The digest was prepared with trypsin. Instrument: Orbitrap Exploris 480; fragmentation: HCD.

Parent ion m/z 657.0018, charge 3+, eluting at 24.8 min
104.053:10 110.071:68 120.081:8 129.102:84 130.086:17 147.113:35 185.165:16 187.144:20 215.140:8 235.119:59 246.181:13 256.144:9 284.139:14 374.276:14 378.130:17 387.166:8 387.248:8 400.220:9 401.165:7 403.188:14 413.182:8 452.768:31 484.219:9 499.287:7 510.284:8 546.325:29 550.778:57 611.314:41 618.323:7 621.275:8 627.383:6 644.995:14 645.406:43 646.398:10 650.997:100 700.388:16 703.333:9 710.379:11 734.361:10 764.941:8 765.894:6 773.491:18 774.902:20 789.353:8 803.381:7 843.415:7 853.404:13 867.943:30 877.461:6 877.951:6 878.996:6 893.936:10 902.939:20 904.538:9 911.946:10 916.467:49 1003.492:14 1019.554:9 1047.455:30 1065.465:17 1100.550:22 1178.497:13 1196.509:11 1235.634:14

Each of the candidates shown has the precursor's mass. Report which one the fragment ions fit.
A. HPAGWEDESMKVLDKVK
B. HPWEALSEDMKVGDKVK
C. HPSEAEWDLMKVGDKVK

B, that is, HPWEALSEDMKVGDKVK.

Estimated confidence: high, 99%
Fragment matches: 104.053 M immonium, 110.071 H immonium, 129.102 y1-H2O, 130.086 y1-NH3, 147.113 y1, 235.119 b2, 246.181 y2, 256.144 internal PW-CO, 284.139 internal PW, 374.276 y3, 387.166 internal WEA, 387.248 y7 2+, 400.220 internal KVGD, 403.188 b3-H2O, 413.182 internal PWE, 452.768 y8 2+, 484.219 internal PWEA, 510.284 y9 2+, 546.325 y5, 611.314 y16 3+, 618.323 y11 2+, 621.275 b5, 627.383 y6-H2O, 650.997 prec-H2O 3+, 703.333 b12-H2O 2+, 710.379 y13 2+, 734.361 b6, 765.894 y14-H2O 2+, 773.491 y7, 774.902 y14 2+, 789.353 b14-H2O 2+, 803.381 b7-H2O, 853.404 b15-H2O 2+, 867.943 y15 2+, 902.939 b16-H2O 2+, 904.538 y8, 911.946 b16 2+, 916.467 y16 2+, 1019.554 y9, 1047.455 b9-H2O, 1065.465 b9, 1178.497 b10-H2O, 1196.509 b10, 1235.634 y11